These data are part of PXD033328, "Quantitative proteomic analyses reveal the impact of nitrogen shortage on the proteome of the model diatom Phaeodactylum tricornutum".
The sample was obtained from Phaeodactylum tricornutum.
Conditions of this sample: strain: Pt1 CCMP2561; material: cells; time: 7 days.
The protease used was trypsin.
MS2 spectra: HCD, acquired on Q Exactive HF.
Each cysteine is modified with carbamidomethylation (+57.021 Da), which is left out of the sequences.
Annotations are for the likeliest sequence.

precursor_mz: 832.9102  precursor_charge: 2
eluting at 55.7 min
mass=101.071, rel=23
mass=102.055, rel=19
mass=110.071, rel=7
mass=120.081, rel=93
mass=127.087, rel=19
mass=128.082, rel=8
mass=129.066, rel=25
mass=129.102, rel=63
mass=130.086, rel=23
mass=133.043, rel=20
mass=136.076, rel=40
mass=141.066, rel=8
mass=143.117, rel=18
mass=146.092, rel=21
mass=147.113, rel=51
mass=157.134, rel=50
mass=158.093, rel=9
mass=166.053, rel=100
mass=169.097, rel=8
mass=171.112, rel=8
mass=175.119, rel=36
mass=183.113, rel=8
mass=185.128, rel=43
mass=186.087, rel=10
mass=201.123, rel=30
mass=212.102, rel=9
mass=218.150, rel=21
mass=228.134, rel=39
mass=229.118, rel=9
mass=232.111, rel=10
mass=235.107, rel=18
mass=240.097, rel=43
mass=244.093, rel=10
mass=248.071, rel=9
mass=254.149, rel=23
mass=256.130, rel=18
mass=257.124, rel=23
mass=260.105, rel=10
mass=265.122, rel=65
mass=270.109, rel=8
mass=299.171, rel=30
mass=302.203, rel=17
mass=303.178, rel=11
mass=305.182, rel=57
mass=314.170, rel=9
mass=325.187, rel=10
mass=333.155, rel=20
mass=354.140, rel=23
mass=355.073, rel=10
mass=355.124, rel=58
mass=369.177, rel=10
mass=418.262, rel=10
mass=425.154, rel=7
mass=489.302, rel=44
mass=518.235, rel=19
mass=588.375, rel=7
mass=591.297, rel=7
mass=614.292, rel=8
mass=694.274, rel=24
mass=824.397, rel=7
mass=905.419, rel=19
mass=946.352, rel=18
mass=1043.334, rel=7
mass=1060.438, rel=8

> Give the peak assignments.
Imm-F at 120.08; y1-H2O at 129.10; b3-NH3 at 355.12; y3 at 305.18; y1 at 147.11; y5 at 489.30; b2-NH3 at 240.10; y2-NH3 at 201.12; b2 at 257.12; b3-H2O at 354.14; y1-NH3 at 130.09; a1 at 101.07; y2 at 218.15; Imm-E at 102.06; b8-H2O at 946.35; y4 at 418.26; parent-NH3(2+) at 824.40; y6 at 588.38

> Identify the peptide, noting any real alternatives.
QQDFSNEDLVAISAK
Certainty: 0.99

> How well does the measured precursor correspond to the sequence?
The theoretical m/z is 832.9099, which gives an error of +0.3 ppm.

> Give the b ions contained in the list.
b2.

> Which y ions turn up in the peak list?
y1, y2, y3, y4, y5 and y6.